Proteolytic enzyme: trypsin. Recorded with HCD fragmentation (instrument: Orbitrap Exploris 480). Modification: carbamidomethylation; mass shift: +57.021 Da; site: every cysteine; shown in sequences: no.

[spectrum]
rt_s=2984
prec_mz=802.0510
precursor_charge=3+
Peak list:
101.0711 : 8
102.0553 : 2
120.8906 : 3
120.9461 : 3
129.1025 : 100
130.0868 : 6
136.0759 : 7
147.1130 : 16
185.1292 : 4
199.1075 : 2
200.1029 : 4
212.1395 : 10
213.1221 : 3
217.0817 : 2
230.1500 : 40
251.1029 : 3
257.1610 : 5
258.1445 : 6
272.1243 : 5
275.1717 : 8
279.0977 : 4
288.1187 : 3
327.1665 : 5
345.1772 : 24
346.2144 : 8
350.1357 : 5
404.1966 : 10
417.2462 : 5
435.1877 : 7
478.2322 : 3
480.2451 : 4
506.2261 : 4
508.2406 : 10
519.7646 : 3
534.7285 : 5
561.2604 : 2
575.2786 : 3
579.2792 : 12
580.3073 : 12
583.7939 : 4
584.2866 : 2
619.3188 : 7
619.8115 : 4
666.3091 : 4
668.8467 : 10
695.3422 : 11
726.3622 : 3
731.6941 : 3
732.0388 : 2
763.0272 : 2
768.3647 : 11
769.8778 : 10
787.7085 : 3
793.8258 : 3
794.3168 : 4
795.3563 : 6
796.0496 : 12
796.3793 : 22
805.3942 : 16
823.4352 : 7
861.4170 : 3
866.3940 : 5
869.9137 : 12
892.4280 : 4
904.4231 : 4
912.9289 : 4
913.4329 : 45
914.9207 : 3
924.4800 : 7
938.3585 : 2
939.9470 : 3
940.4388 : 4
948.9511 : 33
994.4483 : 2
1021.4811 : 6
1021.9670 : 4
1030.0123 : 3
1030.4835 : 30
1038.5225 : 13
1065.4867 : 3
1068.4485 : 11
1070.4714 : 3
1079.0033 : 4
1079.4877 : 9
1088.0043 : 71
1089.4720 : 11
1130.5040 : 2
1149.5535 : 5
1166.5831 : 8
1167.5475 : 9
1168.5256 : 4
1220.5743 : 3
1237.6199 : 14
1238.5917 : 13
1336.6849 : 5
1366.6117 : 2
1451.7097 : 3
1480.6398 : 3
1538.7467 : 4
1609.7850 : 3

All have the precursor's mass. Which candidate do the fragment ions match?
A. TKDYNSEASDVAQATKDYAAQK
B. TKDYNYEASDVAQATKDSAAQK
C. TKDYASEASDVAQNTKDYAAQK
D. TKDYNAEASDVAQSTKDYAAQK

Selected: C, TKDYASEASDVAQNTKDYAAQK. Matched fragment ions of the b and y series: 18 for A, 12 for B, 38 for C and 18 for D.

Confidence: 99%
Peak labels: Q immonium (101.0711); E immonium (102.0553); y1-H2O+ (129.1025); y1-NH3+ (130.0868); Y immonium (136.0759); y1+ (147.1130); int. AQ (200.1029); b2-H2O+ (212.1395); b2-NH3+ (213.1221); int. SE (217.0817); b2+ (230.1500); int. DY-CO (251.1029); y2-H2O+ (257.1610); y2-NH3+ (258.1445); y2+ (275.1717); int. DY (279.0977); int. ASE (288.1187); b3-H2O+ (327.1665); b3+ (345.1772); int. DYA (350.1357); y4+ (417.2462); int. KDYA (478.2322); a4+ (480.2451); b4+ (508.2406); y9++ (519.7646); b10++ (534.7285); y10-NH3++ (575.2786); b5+ (579.2792); y5+ (580.3073); y10++ (583.7939); y11++ (619.3188); b6+ (666.3091); y12++ (668.8467); y6+ (695.3422); y13++ (726.3622); y21+++ (768.3647); y14++ (769.8778); b7+ (795.3563); parent-H2O+++ (796.0496); parent-NH3+++ (796.3793); y15++ (805.3942); y7+ (823.4352); b8+ (866.3940); y16++ (869.9137); y17-H2O++ (904.4231); y17++ (913.4329); y8+ (924.4800); y18-H2O++ (939.9470); y18-NH3++ (940.4388); y18++ (948.9511); b18++ (994.4483); y19-NH3++ (1021.9670); y19++ (1030.4835); y9+ (1038.5225); b20++ (1065.4867); b10+ (1068.4485); y20-NH3++ (1079.4877); y20++ (1088.0043); y10-NH3+ (1149.5535); y10+ (1166.5831); y11+ (1237.6199); y12+ (1336.6849); b13+ (1366.6117); y13+ (1451.7097); y14+ (1538.7467); y15+ (1609.7850)